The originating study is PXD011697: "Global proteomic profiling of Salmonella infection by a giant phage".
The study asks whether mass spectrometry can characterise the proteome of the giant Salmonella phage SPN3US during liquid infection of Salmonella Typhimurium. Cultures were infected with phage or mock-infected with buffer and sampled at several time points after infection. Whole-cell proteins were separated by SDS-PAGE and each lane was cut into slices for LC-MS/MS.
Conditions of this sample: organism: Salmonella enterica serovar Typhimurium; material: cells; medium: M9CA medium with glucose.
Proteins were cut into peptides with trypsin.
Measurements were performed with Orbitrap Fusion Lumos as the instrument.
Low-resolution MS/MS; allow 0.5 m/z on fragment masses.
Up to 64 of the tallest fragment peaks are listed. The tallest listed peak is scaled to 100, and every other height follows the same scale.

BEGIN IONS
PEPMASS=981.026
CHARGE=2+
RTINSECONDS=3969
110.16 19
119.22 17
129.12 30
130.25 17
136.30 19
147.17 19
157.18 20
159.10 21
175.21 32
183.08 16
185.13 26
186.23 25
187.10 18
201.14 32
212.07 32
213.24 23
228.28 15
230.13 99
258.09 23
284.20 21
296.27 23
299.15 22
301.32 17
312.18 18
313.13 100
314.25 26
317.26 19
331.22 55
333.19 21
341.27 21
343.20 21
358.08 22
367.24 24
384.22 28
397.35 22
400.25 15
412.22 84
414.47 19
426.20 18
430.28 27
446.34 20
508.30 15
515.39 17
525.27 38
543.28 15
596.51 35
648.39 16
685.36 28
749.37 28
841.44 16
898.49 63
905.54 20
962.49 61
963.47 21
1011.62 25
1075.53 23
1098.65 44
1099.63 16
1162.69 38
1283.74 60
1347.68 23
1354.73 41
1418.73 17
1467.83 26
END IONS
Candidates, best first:
#1 TQTVLAGQSLGGVTALM[Oxidation]AAR 99%
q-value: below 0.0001
Peak assignments: 157.18 y1-H2O+, 175.21 y1+, 212.07 b2-H2O+, 228.28 y2-H2O+, 230.13 b2+, 299.15 y3-H2O+, 313.13 b3-H2O+, 317.26 y3+, 331.22 b3+, 412.22 b4-H2O+, 430.28 b4+, 446.34 y4-H2O+, 515.39 a5+, 525.27 b5-H2O+, 543.28 b5+, 648.39 y6+, 749.37 y7+, 905.54 y9+, 962.49 y10+, 963.47 y10+ isotope, 1075.53 y11+, 1162.69 y12+, 1347.68 y14+, 1418.73 y15+